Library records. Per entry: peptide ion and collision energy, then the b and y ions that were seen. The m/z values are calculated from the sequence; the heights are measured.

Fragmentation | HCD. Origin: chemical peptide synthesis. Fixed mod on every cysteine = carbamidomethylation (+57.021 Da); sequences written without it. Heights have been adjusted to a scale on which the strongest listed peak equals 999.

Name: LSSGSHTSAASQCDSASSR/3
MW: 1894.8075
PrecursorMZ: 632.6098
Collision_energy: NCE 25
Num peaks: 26
175.119 36 y1+
201.123 260 b2+
262.151 59 y2+
349.183 199 y3+
391.659 301 y7++
420.220 243 y4+
450.215 112 b10++
455.688 169 y8++
493.731 213 b11++
499.204 314 y9++
507.252 353 y5+
557.760 252 b12++
622.279 713 y6+
637.775 165 b13++
695.289 107 b14++
738.805 97 b15++
776.326 79 y15++
782.310 999 y7+
828.385 133 b9+
848.353 426 y17++
891.869 311 y18++
899.422 422 b10+
910.368 110 y8+
986.454 208 b11+
997.400 115 y9+
1114.512 166 b12+

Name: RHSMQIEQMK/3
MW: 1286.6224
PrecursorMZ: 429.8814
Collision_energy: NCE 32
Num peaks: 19
147.113 687 y1+
147.587 216 b2++
191.103 548 b3++
256.624 88 b4++
278.153 471 y2+
294.167 557 b2+
320.653 519 b5++
377.195 76 b6++
381.199 999 b3+
406.212 223 y3+
441.716 105 b7++
512.240 909 b4+
535.254 543 y4+
640.298 522 b5+
648.339 533 y5+
753.382 81 b6+
776.397 184 y6+
882.425 128 b7+
1010.484 48 b8+

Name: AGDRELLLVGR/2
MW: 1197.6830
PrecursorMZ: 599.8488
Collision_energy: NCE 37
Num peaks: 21
129.066 110 b2+
175.119 770 y1+
232.140 360 y2+
244.093 122 b3+
321.664 17 b6++
331.209 330 y3+
378.206 19 b7++
400.194 185 b4+
444.293 489 y4+
478.306 999 y8++
529.237 110 b5+
535.819 22 y9++
557.377 600 y5+
564.330 44 y10++
642.321 240 b6+
670.461 579 y6+
755.405 752 b7+
799.504 557 y7+
868.489 709 b8+
967.557 173 b9+
1024.579 188 b10+

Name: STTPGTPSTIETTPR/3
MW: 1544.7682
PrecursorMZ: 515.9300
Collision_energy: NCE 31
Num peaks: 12
175.119 185 y1+
189.087 200 b2+
272.172 242 y2+
358.701 41 y6++
373.219 158 y3+
474.267 690 y4+
501.267 49 y9++
603.310 999 y5+
716.394 225 y6+
817.441 103 y7+
904.473 126 y8+
1001.526 32 y9+

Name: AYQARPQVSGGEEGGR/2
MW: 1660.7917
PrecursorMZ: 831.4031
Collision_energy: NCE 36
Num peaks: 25
175.119 177 y1+
232.140 23 y2+
235.108 104 b2+
289.162 389 y3+
363.166 210 b3+
418.204 248 y4+
434.203 72 b4+
536.755 56 y11++
590.305 317 b5+
604.269 22 y6+
650.324 66 y13++
661.290 60 y7+
748.322 198 y8+
795.885 19 y15++
815.416 66 b7+
847.390 108 y9+
914.484 65 b8+
975.449 50 y10+
1001.516 28 b9+
1058.538 22 b10+
1072.502 999 y11+
1115.559 29 b11+
1244.602 185 b12+
1373.644 144 b13+
1487.687 54 b15+

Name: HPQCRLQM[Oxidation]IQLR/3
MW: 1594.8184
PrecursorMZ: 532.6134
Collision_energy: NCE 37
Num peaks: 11
175.119 999 y1+
235.119 541 b2+
288.203 102 y2+
416.262 165 y3+
529.346 208 y4+
617.331 192 y9++
676.381 99 y5+
681.361 400 y10++
729.887 790 y11++
804.440 41 y6+
917.524 42 y7+

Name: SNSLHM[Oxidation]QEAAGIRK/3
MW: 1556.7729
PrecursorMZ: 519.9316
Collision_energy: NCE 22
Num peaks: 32
147.113 30 y1+
202.082 379 b2+
237.163 20 y4++
272.682 90 y5++
289.114 97 b3+
303.214 11 y2+
308.200 204 y6++
343.650 7 b6++
372.722 26 y7++
402.198 22 b4+
407.679 49 b7++
416.298 19 y3+
436.751 8 y8++
472.201 321 b8++
473.319 340 y4+
507.719 364 b9++
510.269 116 y9++
539.257 35 b5+
543.238 135 b10++
544.357 497 y5+
571.748 31 b11++
578.798 399 y10++
615.394 312 y6+
635.340 233 y11++
678.856 999 y12++
686.293 9 b6+
706.341 59 b13++
735.878 46 y13++
744.436 41 y7+
814.351 25 b7+
943.394 63 b8+
1014.431 30 b9+